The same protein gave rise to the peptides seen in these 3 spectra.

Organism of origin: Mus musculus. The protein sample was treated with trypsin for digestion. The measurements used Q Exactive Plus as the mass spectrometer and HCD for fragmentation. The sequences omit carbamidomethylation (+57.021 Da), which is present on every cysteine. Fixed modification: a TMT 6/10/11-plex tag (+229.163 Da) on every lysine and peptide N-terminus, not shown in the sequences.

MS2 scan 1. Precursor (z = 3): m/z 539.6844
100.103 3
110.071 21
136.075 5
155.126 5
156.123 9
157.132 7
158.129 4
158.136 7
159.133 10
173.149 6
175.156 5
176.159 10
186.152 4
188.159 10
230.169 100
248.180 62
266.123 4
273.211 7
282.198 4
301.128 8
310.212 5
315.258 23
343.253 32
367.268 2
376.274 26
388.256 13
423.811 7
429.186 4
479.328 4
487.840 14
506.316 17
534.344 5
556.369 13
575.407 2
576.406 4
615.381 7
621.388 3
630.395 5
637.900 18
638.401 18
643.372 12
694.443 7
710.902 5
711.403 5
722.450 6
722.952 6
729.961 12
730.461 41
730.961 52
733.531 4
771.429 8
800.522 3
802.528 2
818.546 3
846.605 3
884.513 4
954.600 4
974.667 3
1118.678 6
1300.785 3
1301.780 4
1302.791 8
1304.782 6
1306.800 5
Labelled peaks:
376.274	y1
733.531	y2
367.268	y2 2+
846.605	y3
423.811	y3 2+
974.667	y4
487.840	y4 2+
556.369	y5 2+
637.900	y6 2+
343.253	b1
506.316	b2
643.372	b3
771.429	b4
884.513	b5
621.388	b6 2+
479.328	y4-NH3 2+
315.258	a1
615.381	a3
429.186	YHQ internal
110.071	imm. H
136.075	imm. Y
230.169	cleaved tag
638.401	y6 2+ isotope
Putative peptide: IYHQLKK
Confidence in the match: confident

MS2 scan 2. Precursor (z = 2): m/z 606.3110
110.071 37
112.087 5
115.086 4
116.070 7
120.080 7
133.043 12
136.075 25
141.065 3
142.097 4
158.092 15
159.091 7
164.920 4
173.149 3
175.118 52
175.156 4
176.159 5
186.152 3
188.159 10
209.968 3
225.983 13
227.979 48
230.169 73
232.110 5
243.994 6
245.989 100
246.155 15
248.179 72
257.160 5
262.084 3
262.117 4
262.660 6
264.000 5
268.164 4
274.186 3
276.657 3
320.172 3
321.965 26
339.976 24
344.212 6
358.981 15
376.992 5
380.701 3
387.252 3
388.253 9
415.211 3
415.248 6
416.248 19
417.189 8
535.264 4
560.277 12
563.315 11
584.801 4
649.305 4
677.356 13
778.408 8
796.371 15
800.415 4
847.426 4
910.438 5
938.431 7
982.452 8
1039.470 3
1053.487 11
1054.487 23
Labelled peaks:
175.118	y1
274.186	y2
535.264	y4
649.305	y5
796.371	y6
416.248	b1
563.315	b2
677.356	b3
778.408	b4
938.431	b5
158.092	y1-NH3
257.160	y2-NH3
417.189	y3-NH3
388.253	a1
910.438	a5
112.087	imm. R-NH3
120.080	imm. F
133.043	imm. C(cam)
159.091	imm. W
230.169	cleaved tag
Putative peptide: WFNTCVR
Confidence in the match: confident

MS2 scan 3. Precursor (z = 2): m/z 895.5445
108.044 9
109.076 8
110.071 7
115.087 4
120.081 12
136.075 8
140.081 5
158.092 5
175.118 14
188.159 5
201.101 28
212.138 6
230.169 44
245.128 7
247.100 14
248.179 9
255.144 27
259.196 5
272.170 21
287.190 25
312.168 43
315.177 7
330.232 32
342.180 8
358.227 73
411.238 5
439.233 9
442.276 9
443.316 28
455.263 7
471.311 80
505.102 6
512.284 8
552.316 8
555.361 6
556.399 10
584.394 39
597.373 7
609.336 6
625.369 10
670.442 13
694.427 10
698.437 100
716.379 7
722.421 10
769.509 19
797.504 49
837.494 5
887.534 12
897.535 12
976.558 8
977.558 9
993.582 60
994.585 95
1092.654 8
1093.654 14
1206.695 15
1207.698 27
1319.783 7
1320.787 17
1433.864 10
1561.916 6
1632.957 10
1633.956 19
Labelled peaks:
175.118	y1
272.170	y2
442.276	y4
555.361	y5
993.582	y9
1092.654	y10
1206.695	y11
1319.783	y12
287.190	b1
358.227	b2
471.311	b3
584.394	b4
698.437	b5
797.504	b6
158.092	y1-NH3
255.144	y2-NH3
976.558	y9-NH3
259.196	a1
330.232	a2
443.316	a3
556.399	a4
670.442	a5
769.509	a6
245.128	PF internal
342.180	PPF internal
439.233	PPPF internal
455.263	PPFL internal
512.284	PPFLG internal
552.316	PPPFL internal
609.336	PPPFLG internal
625.369	PPFLGL internal
120.081	imm. F
230.169	cleaved tag
977.558	y9-NH3 isotope
Putative peptide: GALINVPPPFLGLPR
Confidence in the match: confident

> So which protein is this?
Valine--tRNA ligase (Vars1, Q9Z1Q9).

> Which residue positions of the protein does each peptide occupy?
WFNTCVR (190-196), IYHQLKK (426-432), GALINVPPPFLGLPR (618-632).

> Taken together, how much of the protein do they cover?
29 of 1263 residues; coverage 2%.